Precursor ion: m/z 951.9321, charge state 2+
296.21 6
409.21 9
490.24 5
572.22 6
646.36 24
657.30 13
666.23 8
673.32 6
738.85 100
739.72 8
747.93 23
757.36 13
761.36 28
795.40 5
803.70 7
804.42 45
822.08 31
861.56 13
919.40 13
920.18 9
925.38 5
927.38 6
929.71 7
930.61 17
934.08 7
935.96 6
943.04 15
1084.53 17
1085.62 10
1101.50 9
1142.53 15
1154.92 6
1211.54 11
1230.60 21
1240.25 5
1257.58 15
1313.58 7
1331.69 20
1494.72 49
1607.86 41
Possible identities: {"[TMT6plex]-EMGVDPDQETYINY": 0.99}
Molecular formula: C80[13C]4H124N17[15N]O30S | Calculated monoisotopic mass: 1901.8556 Da | Matched intensity: 48% | Bond coverage: 9 of 13 | From protein: Leucine-rich PPR motif-containing protein, mitochondrial (Lrpprc, Q5SGE0) | Protein positions: 466-479 | Precursor neutral mass: 1901.850 Da | Order taken from the database: E1-M2, G3-V4, P6-D7, N13-Y14
Fragment assignments: 296.21 (y2) | 409.21 (y3) | 490.24 (b2) | 572.22 (y4) | 646.36 (b4) | 673.32 (y5) | 761.36 (b5) | 930.61 (y7) | 943.04 (precursor-H2O++) | 1084.53 (b8-NH3) | 1085.62 (b8-NH3 13C) | 1101.50 (b8) | 1142.53 (y9) | 1230.60 (b9) | 1257.58 (y10) | 1313.58 (b10-H2O) | 1331.69 (b10) | 1494.72 (b11) | 1607.86 (b12)

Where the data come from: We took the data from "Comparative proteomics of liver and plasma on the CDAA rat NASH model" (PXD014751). The biological material was derived from Rattus norvegicus. The sample: strain: Han Wistar (RjHan:WI); time: 12 weeks on diet; diet: CDAA and CSAA animals mixed in one TMT plex. Digestion of the proteins employed trypsin. The fragmentation method was CID, and the measurements were made on Orbitrap Fusion Lumos. MS2 resolution: low (0.5 m/z tolerance).